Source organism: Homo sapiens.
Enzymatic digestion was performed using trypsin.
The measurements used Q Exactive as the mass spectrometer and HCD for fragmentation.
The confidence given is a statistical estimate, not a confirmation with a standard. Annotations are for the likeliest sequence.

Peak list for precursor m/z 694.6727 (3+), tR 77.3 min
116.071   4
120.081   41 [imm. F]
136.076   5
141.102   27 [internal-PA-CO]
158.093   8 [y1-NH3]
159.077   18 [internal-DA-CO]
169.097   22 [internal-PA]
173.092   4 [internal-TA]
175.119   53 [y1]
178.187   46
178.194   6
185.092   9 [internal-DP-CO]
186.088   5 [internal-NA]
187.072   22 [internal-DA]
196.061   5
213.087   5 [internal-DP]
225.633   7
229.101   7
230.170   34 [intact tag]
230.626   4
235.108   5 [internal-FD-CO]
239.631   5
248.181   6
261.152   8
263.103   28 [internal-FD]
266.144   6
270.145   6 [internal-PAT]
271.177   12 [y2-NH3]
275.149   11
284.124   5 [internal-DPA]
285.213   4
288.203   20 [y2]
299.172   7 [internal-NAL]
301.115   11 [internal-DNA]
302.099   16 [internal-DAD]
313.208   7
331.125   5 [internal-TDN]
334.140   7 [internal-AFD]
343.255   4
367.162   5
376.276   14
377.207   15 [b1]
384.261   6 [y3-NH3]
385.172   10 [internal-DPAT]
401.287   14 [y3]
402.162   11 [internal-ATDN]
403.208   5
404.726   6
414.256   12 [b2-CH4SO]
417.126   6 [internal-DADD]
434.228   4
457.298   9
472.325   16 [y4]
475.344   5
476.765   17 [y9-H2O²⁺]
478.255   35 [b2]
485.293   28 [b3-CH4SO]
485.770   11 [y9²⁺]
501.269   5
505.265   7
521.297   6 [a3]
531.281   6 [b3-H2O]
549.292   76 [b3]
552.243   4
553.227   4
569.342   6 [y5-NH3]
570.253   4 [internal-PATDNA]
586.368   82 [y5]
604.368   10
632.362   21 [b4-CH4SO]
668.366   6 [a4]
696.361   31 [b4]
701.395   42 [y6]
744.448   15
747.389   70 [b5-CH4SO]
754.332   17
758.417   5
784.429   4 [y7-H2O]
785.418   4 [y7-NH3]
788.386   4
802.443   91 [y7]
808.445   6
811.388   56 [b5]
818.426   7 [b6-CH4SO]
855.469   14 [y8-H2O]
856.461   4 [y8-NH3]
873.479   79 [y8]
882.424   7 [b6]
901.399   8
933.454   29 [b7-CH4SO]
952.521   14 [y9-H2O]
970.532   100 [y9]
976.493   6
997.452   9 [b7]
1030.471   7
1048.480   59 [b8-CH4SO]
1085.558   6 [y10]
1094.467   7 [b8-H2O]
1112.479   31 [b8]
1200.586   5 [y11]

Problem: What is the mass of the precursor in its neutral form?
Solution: In daltons, 2080.996, from (m/z − 1.00728) × 3.

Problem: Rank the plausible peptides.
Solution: [TMT6plex]-M[Oxidation]TAFDADDPATDNALLR 99%

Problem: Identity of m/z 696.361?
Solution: At m/z 696.361: b4, corresponding to the first 4 residues (MTAF), charge 1+.

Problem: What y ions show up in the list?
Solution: y1, y2, y3, y4, y5, y6, y7, y8, y9, y10 and y11.

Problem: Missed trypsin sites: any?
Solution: None.